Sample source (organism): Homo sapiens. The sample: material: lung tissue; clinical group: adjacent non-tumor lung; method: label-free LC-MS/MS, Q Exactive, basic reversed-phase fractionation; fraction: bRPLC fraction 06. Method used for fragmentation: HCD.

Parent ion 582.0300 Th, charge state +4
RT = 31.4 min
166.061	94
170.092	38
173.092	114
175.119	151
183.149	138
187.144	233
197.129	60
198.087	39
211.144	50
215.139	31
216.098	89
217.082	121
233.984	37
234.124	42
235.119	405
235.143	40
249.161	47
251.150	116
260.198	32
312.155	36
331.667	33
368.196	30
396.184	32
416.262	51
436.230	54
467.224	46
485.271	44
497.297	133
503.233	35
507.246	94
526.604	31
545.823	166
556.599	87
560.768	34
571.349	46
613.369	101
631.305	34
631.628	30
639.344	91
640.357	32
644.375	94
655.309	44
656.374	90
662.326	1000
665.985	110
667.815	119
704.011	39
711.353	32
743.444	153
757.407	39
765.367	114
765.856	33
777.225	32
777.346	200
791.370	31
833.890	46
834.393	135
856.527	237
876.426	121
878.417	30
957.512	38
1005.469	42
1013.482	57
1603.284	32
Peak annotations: y1+ 175.119 | y3+ 436.230 | y5+ 662.326 | y5++ 331.667 | y6+ 777.346 | y7+ 876.426 | y8+ 1013.482 | y8++ 507.246 | y12++ 765.367 | y13++ 833.890 | y16+++ 665.985 | b2+ 217.082 | b3-H2O+ 312.155 | internal SELH 467.224
Ranked matches:
1) SQ[+0.9840]LSELHC[+57.0215]DKLHVDPENFR	0.85
2) SQLSELHC[+57.0215]DKLHVDPENFR via the M+1 peak	0.15
Mods: deamidation on Q2 and carbamidomethylation on C8; Theoretical neutral mass: 2324.0855 Da; Backbone bonds with an ion: 10 of 18; Protein match: Hemoglobin subunit delta (HBD, P02042); Residues: 87-105; Order not shown by the fragments: S1-Q2, S4-L6, C8-L11, P15-E16, N17-F18